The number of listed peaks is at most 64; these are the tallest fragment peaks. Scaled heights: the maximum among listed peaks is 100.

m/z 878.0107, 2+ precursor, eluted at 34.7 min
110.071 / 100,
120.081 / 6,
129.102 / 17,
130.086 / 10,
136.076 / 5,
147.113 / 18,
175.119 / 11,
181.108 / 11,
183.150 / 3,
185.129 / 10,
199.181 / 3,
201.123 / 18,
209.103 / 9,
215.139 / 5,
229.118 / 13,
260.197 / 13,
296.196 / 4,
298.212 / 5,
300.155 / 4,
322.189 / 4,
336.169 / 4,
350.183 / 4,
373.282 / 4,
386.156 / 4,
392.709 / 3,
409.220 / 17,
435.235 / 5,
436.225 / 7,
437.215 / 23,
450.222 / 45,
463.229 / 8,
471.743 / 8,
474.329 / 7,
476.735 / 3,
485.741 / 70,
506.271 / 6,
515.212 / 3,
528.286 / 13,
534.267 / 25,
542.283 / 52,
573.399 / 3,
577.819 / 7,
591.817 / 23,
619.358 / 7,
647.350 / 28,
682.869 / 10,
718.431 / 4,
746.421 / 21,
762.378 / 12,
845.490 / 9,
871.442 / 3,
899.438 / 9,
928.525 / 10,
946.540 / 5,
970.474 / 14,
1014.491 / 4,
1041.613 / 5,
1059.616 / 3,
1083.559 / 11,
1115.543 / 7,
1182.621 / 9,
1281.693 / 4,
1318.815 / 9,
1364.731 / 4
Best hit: DIAHPLDHALVVTLLK (confidence 99%)
Mods: none; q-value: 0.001; Measured neutral mass: 1754.007 Da
Peaks accounted for: 110.071 = Imm-H, 129.102 = y(1)-H2O, 130.086 = y(1)-NH3, 147.113 = y(1), 181.108 = internal-AH-CO, 185.129 = internal-IA, 201.123 = a(2), 209.103 = internal-AH, 215.139 = internal-TL, 229.118 = b(2), 260.197 = y(2), 300.155 = b(3), 322.189 = internal-IAH, 373.282 = y(3), 409.220 = a(4), 437.215 = b(4), 450.222 = b(8)²⁺, 463.229 = internal-HPLD, 474.329 = y(4), 476.735 = b(9)-H2O²⁺, 485.741 = b(9)²⁺, 506.271 = a(5), 534.267 = b(5), 542.283 = b(10)²⁺, 573.399 = y(5), 591.817 = b(11)²⁺, 619.358 = a(6), 647.350 = b(6), 682.869 = b(13)-H2O²⁺, 762.378 = b(7), 871.442 = a(8), 899.438 = b(8), 970.474 = b(9), 1083.559 = b(10), 1182.621 = b(11), 1281.693 = b(12), 1318.815 = y(12), 1364.731 = b(13)-H2O

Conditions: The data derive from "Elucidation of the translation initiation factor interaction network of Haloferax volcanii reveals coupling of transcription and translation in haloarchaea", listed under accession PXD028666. Source species: Haloferax volcanii. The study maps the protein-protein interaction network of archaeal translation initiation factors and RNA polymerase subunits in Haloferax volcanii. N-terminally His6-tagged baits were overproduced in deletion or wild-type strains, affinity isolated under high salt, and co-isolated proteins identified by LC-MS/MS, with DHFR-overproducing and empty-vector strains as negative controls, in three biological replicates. The sample: material: cytoplasmic extract, nickel affinity eluate; extract: His6-tag co-affinity isolation, tryptic digest. The digest was prepared with trypsin. MS instrument: LTQ Orbitrap Velos | fragmentation: HCD.